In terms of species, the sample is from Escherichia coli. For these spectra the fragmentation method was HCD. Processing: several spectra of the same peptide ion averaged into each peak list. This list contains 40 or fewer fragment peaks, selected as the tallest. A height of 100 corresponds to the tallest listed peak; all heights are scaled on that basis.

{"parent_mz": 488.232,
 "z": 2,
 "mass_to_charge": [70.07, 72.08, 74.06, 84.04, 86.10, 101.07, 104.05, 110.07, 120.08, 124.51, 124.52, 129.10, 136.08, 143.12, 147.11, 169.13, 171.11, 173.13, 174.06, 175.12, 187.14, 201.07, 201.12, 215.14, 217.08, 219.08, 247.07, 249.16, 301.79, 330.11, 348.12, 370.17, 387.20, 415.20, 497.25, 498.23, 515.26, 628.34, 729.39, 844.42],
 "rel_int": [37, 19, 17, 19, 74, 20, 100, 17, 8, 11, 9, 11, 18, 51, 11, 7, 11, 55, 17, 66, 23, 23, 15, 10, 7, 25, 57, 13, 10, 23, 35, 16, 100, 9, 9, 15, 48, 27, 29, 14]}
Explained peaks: 175.12 y1, 387.20 y3, 515.26 y4, 628.34 y5, 729.39 y6, 844.42 y7, 247.07 b2, 348.12 b3, 370.17 y3-NH3, 497.25 y4-H2O, 498.23 y4-NH3, 330.11 b3-H2O, 219.08 a2, 187.14 internal TL-CO, 215.14 internal TL, 217.08 internal DT, 70.07 immonium P, 74.06 immonium T, 84.04 immonium Q-NH3, 86.10 immonium L/I, 101.07 immonium Q, 104.05 immonium M
What it could be: {"MDTLQPDR": "high, 99%"}
Mods: none; Formula: C39H66N12O15S; Share of listed intensity explained: 71%; Bonds covered: 6 of 7; Protein: Lipid kinase YegS (yegS, P76407); Protein positions: 172-179